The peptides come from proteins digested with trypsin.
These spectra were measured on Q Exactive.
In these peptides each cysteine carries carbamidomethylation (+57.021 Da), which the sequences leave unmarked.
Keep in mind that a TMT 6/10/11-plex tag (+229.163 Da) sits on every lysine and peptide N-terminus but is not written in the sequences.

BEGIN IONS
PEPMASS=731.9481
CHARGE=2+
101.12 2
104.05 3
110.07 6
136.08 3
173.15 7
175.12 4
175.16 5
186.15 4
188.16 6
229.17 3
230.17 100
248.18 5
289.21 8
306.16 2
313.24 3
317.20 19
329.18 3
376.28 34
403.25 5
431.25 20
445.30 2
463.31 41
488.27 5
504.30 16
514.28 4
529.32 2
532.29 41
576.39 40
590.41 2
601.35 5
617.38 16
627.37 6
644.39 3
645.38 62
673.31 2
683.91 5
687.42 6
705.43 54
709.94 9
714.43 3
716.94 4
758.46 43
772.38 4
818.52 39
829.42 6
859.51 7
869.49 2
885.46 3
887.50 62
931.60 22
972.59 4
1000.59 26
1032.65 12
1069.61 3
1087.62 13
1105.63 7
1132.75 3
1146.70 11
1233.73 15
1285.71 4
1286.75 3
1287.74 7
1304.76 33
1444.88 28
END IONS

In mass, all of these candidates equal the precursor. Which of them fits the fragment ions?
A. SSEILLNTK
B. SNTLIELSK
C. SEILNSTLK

The peptide is SNTLIELSK (B). Matched b and y ion counts: 4 for A, 16 for B and 5 for C.

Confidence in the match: very high, 99%
Fragment ions:
ion	m/z
whole tag	230.17
a1	289.21
b1	317.20
internal NTL	329.18
y1	376.28
a2	403.25
b2	431.25
y2-18	445.30
y2	463.31
a3	504.30
b3-18	514.28
b3	532.29
y3	576.39
a4	617.38
b4-18	627.37
b4	645.38
y4-18	687.42
y4	705.43
b5	758.46
y5	818.52
a6	859.51
b6-18	869.49
b6	887.50
y6	931.60
a7	972.59
b7	1000.59
y7	1032.65
b8-18	1069.61
b8	1087.62
y8	1146.70